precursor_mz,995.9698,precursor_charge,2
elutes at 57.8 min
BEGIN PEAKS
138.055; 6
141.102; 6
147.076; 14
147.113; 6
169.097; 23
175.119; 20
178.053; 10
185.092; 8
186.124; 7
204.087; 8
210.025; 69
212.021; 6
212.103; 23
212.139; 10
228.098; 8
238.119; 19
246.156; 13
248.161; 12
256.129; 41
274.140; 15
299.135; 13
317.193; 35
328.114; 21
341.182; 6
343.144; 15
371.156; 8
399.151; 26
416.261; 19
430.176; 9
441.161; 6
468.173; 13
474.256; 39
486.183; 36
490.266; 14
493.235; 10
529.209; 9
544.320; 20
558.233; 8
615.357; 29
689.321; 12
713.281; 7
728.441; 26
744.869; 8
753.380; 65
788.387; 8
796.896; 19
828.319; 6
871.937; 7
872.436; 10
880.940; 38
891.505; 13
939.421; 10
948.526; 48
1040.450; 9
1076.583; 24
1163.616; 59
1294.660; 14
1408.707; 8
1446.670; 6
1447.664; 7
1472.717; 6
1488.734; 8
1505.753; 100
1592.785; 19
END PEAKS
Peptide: DDPASPNMSQGYLAQVAAR
Confidence in the match: likely, 65%
Competing matches: DDPASPNMSQGYIAQVAAR - unlikely, 35%
I/L variants: identical fragment masses.
Interpreted peaks, taking the likeliest candidate:
  141.10 int PA-CO
  169.10 int PA
  175.12 y1
  185.09 int SP
  212.10 int PN
  238.12 int PAS-H2O
  246.16 y2
  256.13 int PAS
  299.14 int SPN
  317.19 y3
  328.11 b3
  343.14 int PNM
  371.16 a4
  399.15 b4
  416.26 y4
  430.18 int SPNM
  468.17 b5-H2O
  486.18 b5
  544.32 y5
  558.23 int PNMSQ
  615.36 y6
  728.44 y7
  744.87 y14-NH3++
  753.38 y14++
  788.39 y15-NH3++
  796.90 y15++
  828.32 b8
  871.94 y17-H2O++
  872.44 y17-NH3++
  880.94 y17++
  891.51 y8
  948.53 y9
  1076.58 y10
  1163.62 y11
  1294.66 y12
  1408.71 y13
  1488.73 y14-NH3
  1505.75 y14
  1592.79 y15

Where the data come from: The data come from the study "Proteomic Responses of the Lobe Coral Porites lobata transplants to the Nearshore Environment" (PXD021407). The sample was obtained from Porites lobata. Experimental condition: material: coral fragment; extract: host S9 post-mitochondrial protein fraction, tryptic digest. The protease here was trypsin. Mass spectrometer: Q Exactive. Fragmentation method: HCD.